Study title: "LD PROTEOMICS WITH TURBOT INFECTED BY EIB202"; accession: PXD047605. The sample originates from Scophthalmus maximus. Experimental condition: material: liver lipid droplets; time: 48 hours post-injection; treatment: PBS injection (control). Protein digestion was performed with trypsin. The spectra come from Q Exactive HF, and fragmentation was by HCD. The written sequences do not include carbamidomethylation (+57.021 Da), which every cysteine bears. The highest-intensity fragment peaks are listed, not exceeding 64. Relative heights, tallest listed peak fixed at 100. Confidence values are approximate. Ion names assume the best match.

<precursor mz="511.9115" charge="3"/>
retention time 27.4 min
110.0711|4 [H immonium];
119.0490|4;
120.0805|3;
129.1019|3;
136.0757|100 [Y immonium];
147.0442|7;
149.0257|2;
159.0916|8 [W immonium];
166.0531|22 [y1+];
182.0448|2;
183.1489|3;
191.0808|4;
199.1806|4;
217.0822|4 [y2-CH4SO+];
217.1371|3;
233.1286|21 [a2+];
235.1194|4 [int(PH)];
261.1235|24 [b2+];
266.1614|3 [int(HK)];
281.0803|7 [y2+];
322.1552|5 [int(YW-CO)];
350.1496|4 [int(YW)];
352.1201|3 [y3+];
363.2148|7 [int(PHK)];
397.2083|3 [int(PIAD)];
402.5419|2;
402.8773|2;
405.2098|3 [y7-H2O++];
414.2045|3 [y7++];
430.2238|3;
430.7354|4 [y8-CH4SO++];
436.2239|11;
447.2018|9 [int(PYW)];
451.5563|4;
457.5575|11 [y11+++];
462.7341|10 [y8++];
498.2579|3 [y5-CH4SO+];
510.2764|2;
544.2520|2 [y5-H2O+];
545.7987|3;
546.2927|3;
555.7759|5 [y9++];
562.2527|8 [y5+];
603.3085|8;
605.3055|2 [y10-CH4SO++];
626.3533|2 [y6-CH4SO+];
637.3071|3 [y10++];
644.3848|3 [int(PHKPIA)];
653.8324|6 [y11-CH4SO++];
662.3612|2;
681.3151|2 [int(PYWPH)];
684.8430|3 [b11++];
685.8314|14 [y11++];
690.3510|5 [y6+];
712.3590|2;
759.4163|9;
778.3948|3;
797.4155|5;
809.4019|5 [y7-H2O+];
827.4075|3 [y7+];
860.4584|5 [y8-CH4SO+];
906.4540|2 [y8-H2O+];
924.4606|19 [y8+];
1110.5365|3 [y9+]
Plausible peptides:
* YPYWPHKPIADM(ox)	99%
Theoretical neutral mass: 1532.7122 Da; Mass error: +0.3 ppm; Cleavages seen: 10 of 11; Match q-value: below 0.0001; Observed mass: 1532.713 Da; Residues whose order the peaks leave open: P8-I9